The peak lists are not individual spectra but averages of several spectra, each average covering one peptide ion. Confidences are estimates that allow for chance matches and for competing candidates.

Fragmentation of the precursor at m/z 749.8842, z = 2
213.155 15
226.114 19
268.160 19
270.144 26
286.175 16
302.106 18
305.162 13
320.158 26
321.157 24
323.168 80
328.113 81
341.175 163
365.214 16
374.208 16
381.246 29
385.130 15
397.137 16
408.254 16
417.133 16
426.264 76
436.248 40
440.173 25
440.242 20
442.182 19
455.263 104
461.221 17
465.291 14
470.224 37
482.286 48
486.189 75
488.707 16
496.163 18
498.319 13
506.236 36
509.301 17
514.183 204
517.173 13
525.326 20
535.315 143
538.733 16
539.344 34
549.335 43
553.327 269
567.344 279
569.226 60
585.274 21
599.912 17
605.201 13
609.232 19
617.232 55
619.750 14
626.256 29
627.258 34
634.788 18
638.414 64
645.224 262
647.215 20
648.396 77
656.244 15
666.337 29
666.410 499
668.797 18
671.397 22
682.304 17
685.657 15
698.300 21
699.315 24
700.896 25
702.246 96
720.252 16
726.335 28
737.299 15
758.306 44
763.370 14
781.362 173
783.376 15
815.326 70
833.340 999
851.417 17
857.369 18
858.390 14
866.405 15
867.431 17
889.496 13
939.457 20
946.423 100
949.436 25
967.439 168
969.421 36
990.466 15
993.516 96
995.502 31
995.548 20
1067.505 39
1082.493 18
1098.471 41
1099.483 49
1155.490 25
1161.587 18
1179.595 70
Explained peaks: 320.158 is y3 +MGL, 506.236 is y4 +W, 833.340 is y7 +PDD, 946.423 is y8 +I, 213.155 is b2 +IV, 381.246 is b4 +PA, 482.286 is b5 +T, 553.327 is b6 +A, 666.410 is b7 +I, 993.516 is b10 +PDD, 1179.595 is b11 +W, 815.326 is y7-H2O, 535.315 is b6-H2O, 648.396 is b7-H2O, 1161.587 is b11-H2O, 525.326 is a6, 638.414 is a7, 268.160 is int. VPA, 270.144 is int. PAT, 286.175 is int. TAI, 302.106 is int. DW, 328.113 is int. PDD, 341.175 is int. PATA, 417.133 is int. DDW, 514.183 is int. PDDW, 645.224 is int. PDDWM, 702.246 is int. PDDWMG
Candidates:
- IVPATAIPDDWMGL (0.99)
Chemical formula: C69H107N15O20S | Calculated monoisotopic mass: 1497.7538 Da | Order taken from the database: I1-V2, P3-A4, P8-D10, M12-L14

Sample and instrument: Origin (species): Zea mays. Fragmented using CID.